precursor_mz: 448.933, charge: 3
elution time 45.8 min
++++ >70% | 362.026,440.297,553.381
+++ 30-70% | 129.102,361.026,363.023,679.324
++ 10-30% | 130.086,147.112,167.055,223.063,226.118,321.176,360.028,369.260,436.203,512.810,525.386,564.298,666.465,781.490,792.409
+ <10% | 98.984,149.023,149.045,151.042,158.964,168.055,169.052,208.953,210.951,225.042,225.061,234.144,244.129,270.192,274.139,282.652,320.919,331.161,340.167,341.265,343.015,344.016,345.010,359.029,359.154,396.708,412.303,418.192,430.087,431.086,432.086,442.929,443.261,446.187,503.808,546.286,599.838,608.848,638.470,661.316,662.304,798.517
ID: unknown
Precursor neutral mass: 1343.777 Da

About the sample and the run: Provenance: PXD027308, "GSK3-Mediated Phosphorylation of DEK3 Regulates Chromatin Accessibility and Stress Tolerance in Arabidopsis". The sample under study is from Arabidopsis thaliana. The sample: material: seedling nuclei; time: 10 days old; genotype: DEK3 T313D-GFP (phospho-mimic); treatment: GFP immunoprecipitation; extract: anti-GFP pull-down of cross-linked nuclear extract. The peptides come from proteins digested with trypsin. The instrument in this experiment was Q Exactive; ions were fragmented by HCD.